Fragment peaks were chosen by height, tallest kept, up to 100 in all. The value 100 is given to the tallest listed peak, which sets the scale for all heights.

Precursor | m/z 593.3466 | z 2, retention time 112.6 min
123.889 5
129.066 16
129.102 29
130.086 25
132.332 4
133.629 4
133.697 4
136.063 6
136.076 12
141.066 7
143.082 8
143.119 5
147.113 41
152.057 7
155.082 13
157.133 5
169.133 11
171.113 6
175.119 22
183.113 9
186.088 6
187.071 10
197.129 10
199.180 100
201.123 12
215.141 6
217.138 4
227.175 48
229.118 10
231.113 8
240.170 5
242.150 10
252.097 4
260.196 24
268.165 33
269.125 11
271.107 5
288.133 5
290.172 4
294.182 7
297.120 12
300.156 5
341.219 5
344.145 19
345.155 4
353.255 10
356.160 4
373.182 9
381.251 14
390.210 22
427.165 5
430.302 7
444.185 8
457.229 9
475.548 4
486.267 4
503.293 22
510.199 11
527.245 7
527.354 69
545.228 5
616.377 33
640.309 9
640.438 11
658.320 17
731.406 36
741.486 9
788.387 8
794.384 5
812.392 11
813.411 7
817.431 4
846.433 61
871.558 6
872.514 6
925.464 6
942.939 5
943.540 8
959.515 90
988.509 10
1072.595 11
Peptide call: LLLDDLISQR [0.99]
Elemental formula: C52H92N14O17; Precursor mass error: +1.8 ppm; Share of listed intensity explained: 42%; Bond coverage: 8 of 9; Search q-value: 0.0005; Protein: Alcohol dehydrogenase, zinc-containing (Rmet_0545, Q1LQZ5); Precursor neutral mass: 1184.679 Da; Order not fixed by the main ion series: S8-Q9
Peak labels: {"175.119": "y1", "199.180": "a2", "227.175": "b2", "344.145": "LDD internal", "373.182": "y3-NH3", "390.210": "y3", "457.229": "LLDD internal", "486.267": "y4-NH3", "503.293": "y4", "616.377": "y5", "731.406": "y6", "846.433": "y7", "959.515": "y8", "1072.595": "y9"}

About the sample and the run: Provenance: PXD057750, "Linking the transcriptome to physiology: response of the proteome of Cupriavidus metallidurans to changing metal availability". The specimen is from Cupriavidus metallidurans CH34. Recorded for this sample: medium: Tris-buffered mineral salt medium with sodium gluconate. Enzymatic digestion was performed using trypsin. Acquired on Orbitrap Exploris 480 with HCD.